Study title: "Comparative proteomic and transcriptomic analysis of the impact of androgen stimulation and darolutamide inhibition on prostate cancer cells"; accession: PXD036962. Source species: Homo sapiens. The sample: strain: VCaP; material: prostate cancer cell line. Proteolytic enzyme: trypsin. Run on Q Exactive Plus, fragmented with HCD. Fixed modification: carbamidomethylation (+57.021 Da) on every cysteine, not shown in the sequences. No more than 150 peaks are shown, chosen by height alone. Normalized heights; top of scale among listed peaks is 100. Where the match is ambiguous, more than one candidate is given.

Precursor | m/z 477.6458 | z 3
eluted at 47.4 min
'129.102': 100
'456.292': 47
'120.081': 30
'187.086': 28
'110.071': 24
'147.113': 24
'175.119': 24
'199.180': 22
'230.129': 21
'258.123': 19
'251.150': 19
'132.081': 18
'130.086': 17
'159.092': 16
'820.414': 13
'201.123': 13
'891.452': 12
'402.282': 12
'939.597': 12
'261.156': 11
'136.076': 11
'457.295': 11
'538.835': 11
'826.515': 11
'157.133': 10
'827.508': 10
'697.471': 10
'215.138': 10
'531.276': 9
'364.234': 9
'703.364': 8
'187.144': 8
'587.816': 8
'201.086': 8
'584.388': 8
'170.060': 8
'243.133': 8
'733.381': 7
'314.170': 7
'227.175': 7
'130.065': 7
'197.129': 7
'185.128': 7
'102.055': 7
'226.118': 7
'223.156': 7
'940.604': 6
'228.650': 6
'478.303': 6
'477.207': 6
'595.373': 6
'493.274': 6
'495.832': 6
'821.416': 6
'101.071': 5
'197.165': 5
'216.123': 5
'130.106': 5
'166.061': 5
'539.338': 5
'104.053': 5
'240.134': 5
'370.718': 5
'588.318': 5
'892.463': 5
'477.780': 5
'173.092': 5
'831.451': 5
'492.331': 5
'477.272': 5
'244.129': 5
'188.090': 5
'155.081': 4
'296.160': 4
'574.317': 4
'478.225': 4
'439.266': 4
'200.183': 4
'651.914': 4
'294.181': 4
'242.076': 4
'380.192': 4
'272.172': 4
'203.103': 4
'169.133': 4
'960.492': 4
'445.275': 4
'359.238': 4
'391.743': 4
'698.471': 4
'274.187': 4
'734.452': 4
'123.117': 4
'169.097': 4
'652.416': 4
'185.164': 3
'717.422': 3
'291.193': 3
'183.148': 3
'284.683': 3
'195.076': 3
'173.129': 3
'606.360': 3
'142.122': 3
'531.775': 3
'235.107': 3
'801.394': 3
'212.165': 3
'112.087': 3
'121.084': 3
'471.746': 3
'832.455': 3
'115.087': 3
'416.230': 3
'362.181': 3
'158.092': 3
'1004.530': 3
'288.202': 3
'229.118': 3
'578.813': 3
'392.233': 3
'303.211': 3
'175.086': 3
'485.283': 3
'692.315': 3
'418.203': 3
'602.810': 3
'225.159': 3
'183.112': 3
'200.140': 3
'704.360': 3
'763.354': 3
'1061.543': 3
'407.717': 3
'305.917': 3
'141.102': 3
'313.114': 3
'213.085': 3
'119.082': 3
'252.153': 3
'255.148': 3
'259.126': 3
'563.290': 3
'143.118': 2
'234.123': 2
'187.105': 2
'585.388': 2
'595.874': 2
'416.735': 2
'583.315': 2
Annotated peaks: 175.119 (y1 +R), 288.202 (y2 +I), 359.238 (y3 +A), 456.292 (y4 +P), 228.650 (y4++), 584.388 (y5 +K), 697.471 (y6 +I), 826.515 (y7 +E), 939.597 (y8 +L), 538.835 (y9++ +H), 595.373 (y10++ +I), 651.914 (y11++ +L), 492.331 (b4), 303.211 (b5++ +L), 734.452 (b6 +E), 158.092 (y1-NH3), 439.266 (y4-NH3), 225.159 (b2-NH3), 169.133 (b3-H2O++), 717.422 (b6-NH3), 362.181 (int HLE-H2O), 364.234 (int LIH), 380.192 (int HLE), 493.274 (int IHLE), 102.055 (imm. E), 110.071 (imm. H), 112.087 (imm. R-NH3), 457.295 (y4 M+1), 539.338 (y9++ M+1), 585.388 (y5 M+1), 595.874 (y10++ M+1), 652.416 (y11++ M+1), 698.471 (y6 M+1), 940.604 (y8 M+1)
Best candidate: KLIHLEIKPAIR - 99%
Modified residues: none | Molecular formula: C67H119N19O15 | Calculated mass: 1429.9133 Da | Precursor mass error: +1.6 ppm | Intensity explained: 24% | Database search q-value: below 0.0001 | Observed mass: 1429.916 Da | Order not fixed by the main ion series: none